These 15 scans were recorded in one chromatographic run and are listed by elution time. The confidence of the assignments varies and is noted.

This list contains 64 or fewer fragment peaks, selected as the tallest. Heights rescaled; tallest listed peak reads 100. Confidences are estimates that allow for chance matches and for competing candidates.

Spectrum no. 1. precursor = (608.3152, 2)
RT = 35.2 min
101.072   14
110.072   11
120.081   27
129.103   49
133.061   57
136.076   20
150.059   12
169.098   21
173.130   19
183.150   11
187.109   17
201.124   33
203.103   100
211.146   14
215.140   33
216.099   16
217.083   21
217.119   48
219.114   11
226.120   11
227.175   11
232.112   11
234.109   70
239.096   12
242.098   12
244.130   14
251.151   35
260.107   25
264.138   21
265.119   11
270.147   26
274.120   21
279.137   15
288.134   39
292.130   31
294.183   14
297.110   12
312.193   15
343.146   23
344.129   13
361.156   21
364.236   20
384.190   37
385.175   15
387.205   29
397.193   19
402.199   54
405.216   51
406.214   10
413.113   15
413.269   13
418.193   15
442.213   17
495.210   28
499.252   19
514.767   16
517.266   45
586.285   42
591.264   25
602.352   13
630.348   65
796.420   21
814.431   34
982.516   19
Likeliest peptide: SSDKVLPSPATN
How sure: near certain
Peak identities:
133.06: y1
234.11: y2
402.20: y4
586.29: y6
418.19: b4
517.27: b5
630.35: b6
814.43: b8
982.52: b10
216.10: y2-H2O
217.08: y2-NH3
384.19: y4-H2O
385.18: y4-NH3
499.25: b5-H2O
796.42: b8-H2O
602.35: a6
270.15: internal-PAT

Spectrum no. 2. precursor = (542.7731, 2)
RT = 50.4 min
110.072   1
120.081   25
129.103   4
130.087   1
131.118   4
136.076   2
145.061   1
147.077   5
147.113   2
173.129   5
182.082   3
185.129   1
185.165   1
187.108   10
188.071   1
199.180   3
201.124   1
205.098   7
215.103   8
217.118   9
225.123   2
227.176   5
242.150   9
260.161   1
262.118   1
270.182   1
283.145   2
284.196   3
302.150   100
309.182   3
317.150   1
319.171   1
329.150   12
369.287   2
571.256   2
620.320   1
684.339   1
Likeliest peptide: VSDVIHDSGR
How sure: toss-up
Peak identities:
319.17: y3
571.26: y5
684.34: y6
187.11: b2
302.15: y3-NH3
145.06: internal-SG
215.10: internal-DV
110.07: imm. H

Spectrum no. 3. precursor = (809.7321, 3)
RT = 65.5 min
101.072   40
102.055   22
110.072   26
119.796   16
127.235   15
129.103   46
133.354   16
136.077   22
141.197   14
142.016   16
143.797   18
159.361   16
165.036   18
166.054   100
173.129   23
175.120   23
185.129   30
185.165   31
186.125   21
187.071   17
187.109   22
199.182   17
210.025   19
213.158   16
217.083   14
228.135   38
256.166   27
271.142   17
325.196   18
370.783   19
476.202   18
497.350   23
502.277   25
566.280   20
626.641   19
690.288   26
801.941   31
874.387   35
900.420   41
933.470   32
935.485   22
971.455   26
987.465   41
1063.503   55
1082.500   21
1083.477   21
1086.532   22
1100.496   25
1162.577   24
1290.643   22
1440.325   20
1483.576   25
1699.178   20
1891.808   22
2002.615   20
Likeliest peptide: GKSEGETGQIVQIEAPIHSSNVM(+15.99)
How sure: very likely
Peak identities:
166.05: y1
690.29: y6
900.42: y8
971.46: y9
1100.50: y10
186.13: b2
874.39: b9
987.47: b10
1086.53: b11
1082.50: y10-H2O
1083.48: y10-NH3
101.07: imm. Q
102.06: imm. E
110.07: imm. H

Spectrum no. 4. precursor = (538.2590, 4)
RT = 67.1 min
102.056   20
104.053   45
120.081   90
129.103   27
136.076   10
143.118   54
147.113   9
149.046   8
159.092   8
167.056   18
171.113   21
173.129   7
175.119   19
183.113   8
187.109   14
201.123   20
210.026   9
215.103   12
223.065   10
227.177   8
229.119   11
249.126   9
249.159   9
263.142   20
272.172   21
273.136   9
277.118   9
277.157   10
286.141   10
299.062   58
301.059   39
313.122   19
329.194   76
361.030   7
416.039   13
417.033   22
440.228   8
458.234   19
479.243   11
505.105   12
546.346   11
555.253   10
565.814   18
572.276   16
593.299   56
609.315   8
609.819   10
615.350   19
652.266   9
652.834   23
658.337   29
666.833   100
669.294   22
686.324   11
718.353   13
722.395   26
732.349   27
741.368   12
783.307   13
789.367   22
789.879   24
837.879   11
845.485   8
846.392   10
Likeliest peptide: DTGREERLDIFMNNEGPR at M+1
How sure: near certain
Peak identities:
175.12: y1
272.17: y2
329.19: y3
458.23: y4
572.28: y5
686.32: y6
479.24: b8²⁺
593.30: b10²⁺
666.83: b11²⁺
732.35: b12²⁺
789.37: b13²⁺
846.39: b14²⁺
440.23: y4-H2O
555.25: y5-NH3
669.29: y6-NH3
837.88: b14-NH3²⁺
201.12: internal-LD-CO
229.12: internal-LD
102.06: imm. E
104.05: imm. M
120.08: imm. F

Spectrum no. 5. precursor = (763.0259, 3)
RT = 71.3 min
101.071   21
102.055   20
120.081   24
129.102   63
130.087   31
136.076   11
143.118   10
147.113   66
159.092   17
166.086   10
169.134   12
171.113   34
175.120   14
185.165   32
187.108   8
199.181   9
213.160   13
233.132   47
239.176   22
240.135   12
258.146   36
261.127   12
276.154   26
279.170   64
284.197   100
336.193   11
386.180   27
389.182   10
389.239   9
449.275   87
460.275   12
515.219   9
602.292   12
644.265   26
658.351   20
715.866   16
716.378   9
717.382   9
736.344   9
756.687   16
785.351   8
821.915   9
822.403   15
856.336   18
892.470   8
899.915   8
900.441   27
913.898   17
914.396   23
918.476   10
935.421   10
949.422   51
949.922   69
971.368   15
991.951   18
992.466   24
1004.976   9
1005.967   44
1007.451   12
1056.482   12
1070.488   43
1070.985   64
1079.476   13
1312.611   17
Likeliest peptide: RGGDEEPDDEEALRWAALEK at M+1
How sure: near certain
Peak identities:
147.11: y1
276.15: y2
389.24: y3
460.28: y4
717.38: y6
658.35: y11²⁺
715.87: y12²⁺
821.92: y14²⁺
386.18: b4
515.22: b5
644.27: b6
856.34: b8
971.37: b9
785.35: b14²⁺
913.90: b16²⁺
949.42: b17²⁺
1005.97: b18²⁺
1070.49: b19²⁺
129.10: y1-H2O
130.09: y1-NH3
258.15: y2-H2O
1056.48: y19-H2O²⁺
756.69: p-H2O³⁺
102.06: imm. E
159.09: imm. W
914.40: b16²⁺+i
949.92: b17²⁺+i
1070.99: b19²⁺+i

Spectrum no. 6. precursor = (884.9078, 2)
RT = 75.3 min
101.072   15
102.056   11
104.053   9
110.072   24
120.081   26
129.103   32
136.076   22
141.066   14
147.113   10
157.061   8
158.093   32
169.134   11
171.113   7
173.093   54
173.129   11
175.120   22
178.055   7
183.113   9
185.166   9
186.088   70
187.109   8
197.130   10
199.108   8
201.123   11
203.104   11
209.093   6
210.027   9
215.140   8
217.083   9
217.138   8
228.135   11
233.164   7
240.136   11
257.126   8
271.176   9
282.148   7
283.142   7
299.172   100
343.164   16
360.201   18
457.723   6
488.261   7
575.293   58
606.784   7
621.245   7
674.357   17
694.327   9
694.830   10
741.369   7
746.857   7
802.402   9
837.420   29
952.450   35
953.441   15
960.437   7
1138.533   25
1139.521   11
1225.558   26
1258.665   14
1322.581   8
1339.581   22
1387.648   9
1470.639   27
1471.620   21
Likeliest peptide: NAIMNSWDYVSQGQR
How sure: near certain
Peak identities:
175.12: y1
360.20: y3
488.26: y4
575.29: y5
674.36: y6
837.42: y7
952.45: y8
1138.53: y9
1225.56: y10
1339.58: y11
1470.64: y12
186.09: b2
299.17: b3
1322.58: y11-NH3
282.15: b3-NH3
158.09: a2
271.18: a3
187.11: internal-VS
101.07: imm. Q
104.05: imm. M
136.08: imm. Y

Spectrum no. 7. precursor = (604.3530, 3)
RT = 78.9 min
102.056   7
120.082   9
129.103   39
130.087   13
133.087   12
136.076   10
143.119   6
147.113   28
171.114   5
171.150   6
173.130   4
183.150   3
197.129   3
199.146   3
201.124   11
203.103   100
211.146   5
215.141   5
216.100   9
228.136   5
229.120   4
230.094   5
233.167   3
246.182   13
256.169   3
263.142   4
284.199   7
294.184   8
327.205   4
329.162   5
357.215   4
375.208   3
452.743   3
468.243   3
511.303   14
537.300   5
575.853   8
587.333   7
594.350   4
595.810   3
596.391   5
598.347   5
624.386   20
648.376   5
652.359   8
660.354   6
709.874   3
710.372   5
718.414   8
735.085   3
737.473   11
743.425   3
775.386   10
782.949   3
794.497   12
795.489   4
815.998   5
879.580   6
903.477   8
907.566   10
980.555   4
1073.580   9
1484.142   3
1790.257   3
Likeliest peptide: RGSPLLIGIKDLGDEVK at M+1
How sure: near certain
Peak identities:
147.11: y1
246.18: y2
660.35: y6
775.39: y7
903.48: y8
1073.58: y10
537.30: y10²⁺
511.30: b5
624.39: b6
737.47: b7
794.50: b8
907.57: b9
575.85: b11²⁺
718.41: b14²⁺
782.95: b15²⁺
129.10: y1-H2O
130.09: y1-NH3
357.22: y3-H2O
596.39: a6
879.58: a9
598.35: p-NH3³⁺
284.20: internal-LIG
102.06: imm. E

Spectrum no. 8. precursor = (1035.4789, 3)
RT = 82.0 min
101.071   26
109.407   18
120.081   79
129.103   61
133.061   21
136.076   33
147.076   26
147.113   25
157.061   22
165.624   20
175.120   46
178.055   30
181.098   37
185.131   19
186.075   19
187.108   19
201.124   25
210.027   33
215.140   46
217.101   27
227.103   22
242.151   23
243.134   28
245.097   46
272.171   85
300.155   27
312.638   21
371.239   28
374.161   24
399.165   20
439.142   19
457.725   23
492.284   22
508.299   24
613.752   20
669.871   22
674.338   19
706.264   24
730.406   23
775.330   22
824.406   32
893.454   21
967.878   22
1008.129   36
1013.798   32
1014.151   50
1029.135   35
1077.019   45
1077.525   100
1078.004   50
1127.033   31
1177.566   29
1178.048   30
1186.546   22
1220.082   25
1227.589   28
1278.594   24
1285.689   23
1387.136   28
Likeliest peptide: M(+15.99)PSDTTTTVGDDAFNTFFSETGAGKHVPR at M+2
How sure: very likely
Peak identities:
175.12: y1
272.17: y2
371.24: y3
508.30: y4
1285.69: y12
824.41: y15²⁺
1077.02: y20²⁺
1227.59: y23²⁺
245.10: b2
181.10: b2-CH4SO
217.10: a2
1029.14: p-NH3³⁺
120.08: imm. F
1077.53: y20²⁺+i

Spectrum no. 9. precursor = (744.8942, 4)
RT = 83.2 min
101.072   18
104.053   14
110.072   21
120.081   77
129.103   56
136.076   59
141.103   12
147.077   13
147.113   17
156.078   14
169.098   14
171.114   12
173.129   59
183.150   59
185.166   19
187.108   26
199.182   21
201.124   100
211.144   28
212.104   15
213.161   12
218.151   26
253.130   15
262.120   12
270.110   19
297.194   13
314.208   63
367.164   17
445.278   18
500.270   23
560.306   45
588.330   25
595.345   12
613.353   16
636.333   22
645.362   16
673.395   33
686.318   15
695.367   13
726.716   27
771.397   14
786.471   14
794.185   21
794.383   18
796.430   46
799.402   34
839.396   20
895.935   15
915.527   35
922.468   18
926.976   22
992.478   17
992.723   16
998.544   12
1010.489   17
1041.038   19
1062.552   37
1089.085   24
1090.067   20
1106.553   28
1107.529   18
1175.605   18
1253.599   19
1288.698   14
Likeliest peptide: LPPGDVGYPGGIFNPLKFPANQEYKEK at M+1
How sure: very likely
Peak identities:
147.11: y1
1106.55: y9
1253.60: y10
796.43: y13²⁺
926.98: y15²⁺
1089.09: y19²⁺
922.47: y25³⁺
211.14: b2
636.33: b7
799.40: b8
1010.49: b11
129.10: y1-H2O
992.48: b11-H2O
183.15: a2
212.10: internal-PGG
270.11: internal-PGD
367.16: internal-PPGD
101.07: imm. Q
120.08: imm. F
136.08: imm. Y

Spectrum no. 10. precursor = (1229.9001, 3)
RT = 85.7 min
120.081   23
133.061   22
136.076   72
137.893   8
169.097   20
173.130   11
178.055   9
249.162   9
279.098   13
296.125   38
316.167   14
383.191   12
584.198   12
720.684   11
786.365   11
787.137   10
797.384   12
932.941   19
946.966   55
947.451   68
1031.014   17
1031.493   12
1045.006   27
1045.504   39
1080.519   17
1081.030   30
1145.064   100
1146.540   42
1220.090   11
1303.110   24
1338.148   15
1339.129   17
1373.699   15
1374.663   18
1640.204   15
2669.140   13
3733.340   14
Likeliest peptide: GFGSEFRFPDRPAQTAGAPVAEPAFAAADDDDLYN at M+2
How sure: toss-up
Alternatives: GFGSEFRFPDRPAQ(+0.98)TAGAPVAEPAFAAADDDDLYN at M+1 (long shot)
Peak identities, taking the likeliest candidate:
133.06: y1
296.13: y2
946.97: b18²⁺
1045.01: b20²⁺
1080.52: b21²⁺
1145.06: b22²⁺
1338.15: b26²⁺
1373.70: b27²⁺
279.10: y2-NH3
1220.09: b24-H2O²⁺
169.10: internal-PA
316.17: internal-PAF
120.08: imm. F
136.08: imm. Y
1045.50: b20²⁺+i
1081.03: b21²⁺+i

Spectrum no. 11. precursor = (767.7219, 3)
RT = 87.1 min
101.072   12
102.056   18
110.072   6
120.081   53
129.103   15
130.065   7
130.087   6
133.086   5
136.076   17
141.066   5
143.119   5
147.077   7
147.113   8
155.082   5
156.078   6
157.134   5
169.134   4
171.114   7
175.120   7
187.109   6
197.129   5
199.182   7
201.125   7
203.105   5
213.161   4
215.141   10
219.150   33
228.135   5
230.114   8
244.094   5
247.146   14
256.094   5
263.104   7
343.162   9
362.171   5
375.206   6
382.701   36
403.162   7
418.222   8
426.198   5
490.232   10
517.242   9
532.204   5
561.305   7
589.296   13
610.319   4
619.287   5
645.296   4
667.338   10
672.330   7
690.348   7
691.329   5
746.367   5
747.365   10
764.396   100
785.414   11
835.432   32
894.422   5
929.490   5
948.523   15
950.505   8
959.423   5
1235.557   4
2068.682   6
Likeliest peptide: FVQDVTIFDGTELAPGTNFTK at M+1
How sure: near certain
Peak identities:
147.11: y1
610.32: y5
667.34: y6
764.40: y7
382.70: y7²⁺
835.43: y8
418.22: y8²⁺
948.52: y9
247.15: b2
375.21: b3
490.23: b4
589.30: b5
690.35: b6
950.51: b8
129.10: y1-H2O
130.09: y1-NH3
747.37: y7-NH3
672.33: b6-H2O
785.41: b7-H2O
219.15: a2
561.31: a5
155.08: internal-PG
197.13: internal-TI-H2O
201.13: internal-VT
215.14: internal-TI
228.14: internal-VQ
244.09: internal-QD
263.10: internal-FD
343.16: internal-VQD
517.24: internal-PGTNF
101.07: imm. Q
102.06: imm. E
120.08: imm. F

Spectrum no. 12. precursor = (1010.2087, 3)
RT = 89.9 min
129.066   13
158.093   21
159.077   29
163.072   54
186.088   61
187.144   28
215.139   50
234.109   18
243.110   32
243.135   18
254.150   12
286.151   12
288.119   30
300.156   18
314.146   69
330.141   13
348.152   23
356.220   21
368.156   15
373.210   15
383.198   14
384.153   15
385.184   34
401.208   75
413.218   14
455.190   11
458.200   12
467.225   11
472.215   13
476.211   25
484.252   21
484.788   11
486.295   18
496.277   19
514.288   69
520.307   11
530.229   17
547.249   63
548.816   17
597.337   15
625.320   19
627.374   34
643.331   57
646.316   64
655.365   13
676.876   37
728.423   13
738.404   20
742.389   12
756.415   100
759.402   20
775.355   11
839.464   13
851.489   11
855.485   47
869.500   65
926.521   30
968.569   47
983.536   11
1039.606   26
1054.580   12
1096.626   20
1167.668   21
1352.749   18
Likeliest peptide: unknown

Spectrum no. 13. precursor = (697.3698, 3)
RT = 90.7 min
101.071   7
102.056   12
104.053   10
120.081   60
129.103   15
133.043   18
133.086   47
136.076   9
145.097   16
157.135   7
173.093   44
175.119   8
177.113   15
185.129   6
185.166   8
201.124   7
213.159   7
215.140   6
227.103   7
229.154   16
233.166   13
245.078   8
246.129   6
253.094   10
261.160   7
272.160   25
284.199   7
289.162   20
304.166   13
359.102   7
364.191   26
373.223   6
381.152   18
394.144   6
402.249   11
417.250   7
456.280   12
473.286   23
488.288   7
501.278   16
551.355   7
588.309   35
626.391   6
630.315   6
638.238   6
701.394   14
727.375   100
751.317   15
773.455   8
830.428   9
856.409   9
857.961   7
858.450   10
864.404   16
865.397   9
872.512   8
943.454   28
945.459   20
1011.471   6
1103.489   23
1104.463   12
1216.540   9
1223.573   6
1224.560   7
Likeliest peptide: TAVLALGFVLC(+57.02)SEPEQTPR at M+2
How sure: near certain
Peak identities:
175.12: y1
373.22: y3
501.28: y4
630.32: y5
727.38: y6
364.19: y6²⁺
856.41: y7
943.45: y8
1103.49: y9
1216.54: y10
173.09: b2
272.16: b3
456.28: b5
626.39: b7
773.46: b8
872.51: b9
551.36: b6-H2O
145.10: a2
157.14: internal-LA-CO
185.13: internal-LA
185.17: internal-VL-CO
213.16: internal-VL
227.10: internal-EP
284.20: internal-AVL
304.17: internal-GFV
417.25: internal-LGFV
101.07: imm. Q
102.06: imm. E
120.08: imm. F
133.04: imm. C(cam)

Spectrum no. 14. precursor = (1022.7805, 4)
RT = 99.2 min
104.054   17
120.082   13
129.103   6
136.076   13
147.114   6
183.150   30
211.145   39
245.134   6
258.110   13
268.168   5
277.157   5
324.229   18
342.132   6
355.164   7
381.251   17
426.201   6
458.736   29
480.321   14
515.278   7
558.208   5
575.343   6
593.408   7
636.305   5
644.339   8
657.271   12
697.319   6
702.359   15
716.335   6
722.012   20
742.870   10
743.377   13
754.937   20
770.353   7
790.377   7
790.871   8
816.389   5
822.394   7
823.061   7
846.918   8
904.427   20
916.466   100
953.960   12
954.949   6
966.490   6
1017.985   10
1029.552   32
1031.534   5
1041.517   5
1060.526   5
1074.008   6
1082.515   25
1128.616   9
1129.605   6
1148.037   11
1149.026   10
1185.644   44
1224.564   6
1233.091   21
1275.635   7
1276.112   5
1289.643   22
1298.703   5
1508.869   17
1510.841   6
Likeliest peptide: VRSDMIKGEDMMSVLDVQEMLGLPLLGVIPEDSEVIK at M+2
How sure: near certain
Peak identities:
147.11: y1
575.34: y5
916.47: y8
458.74: y8²⁺
1029.55: y9
515.28: y9²⁺
1128.62: y10
1185.64: y11
1508.87: y14
754.94: y14²⁺
702.36: b6
697.32: b12²⁺
790.38: b14²⁺
846.92: b15²⁺
904.43: b16²⁺
953.96: b17²⁺
636.31: b17³⁺
1017.99: b18²⁺
1082.52: b19²⁺
722.01: b19³⁺
1148.04: b20²⁺
1233.09: b22²⁺
822.39: b22³⁺
1289.64: b23²⁺
129.10: y1-H2O
120.08: b2-NH3²⁺
1074.01: b19-NH3²⁺
1224.56: b22-NH3²⁺
183.15: internal-LP-CO
211.15: internal-LP
245.13: internal-MI
258.11: internal-QE
268.17: internal-GLP
324.23: internal-LPL
342.13: internal-PED
381.25: internal-LGLP
480.32: internal-PLLGV
558.21: internal-PEDSE
593.41: internal-PLLGVI
104.05: imm. M

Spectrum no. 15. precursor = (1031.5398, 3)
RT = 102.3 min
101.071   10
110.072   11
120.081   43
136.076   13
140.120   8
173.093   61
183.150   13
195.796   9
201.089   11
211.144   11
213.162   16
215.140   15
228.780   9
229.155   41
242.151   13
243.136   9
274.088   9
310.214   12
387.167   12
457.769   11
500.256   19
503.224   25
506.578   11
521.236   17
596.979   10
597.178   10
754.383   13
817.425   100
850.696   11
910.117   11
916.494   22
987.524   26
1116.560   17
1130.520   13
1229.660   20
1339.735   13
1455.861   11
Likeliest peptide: GTSFGAPSFLENQLAELVIEAVPSVEMVR at M+2
How sure: toss-up
Peak identities:
817.43: y7
916.49: y8
987.52: y9
1229.66: y11
521.24: b6
503.22: b6-H2O
101.07: imm. Q
120.08: imm. F

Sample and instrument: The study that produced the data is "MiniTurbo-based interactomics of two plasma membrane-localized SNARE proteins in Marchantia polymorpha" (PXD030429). Material from Marchantia polymorpha was analysed. The study sets up miniTurbo-based proximity biotin labelling in the liverwort Marchantia polymorpha, using the plasma membrane SNARE proteins MpSYP12A and MpSYP13B as baits. Streptavidin pulldowns are compared with a Myc co-immunoprecipitation approach to identify candidate interactors of each SNARE. Streptavidin or Myc-Trap pulldown, on-bead trypsin digestion, stage-tip desalting; nanoLC C18 (EASY-nLC) coupled to Q Exactive (Plus), DDA Top10/Top15 HCD. Peptides were produced with trypsin as the protease. Acquired on Q Exactive with HCD.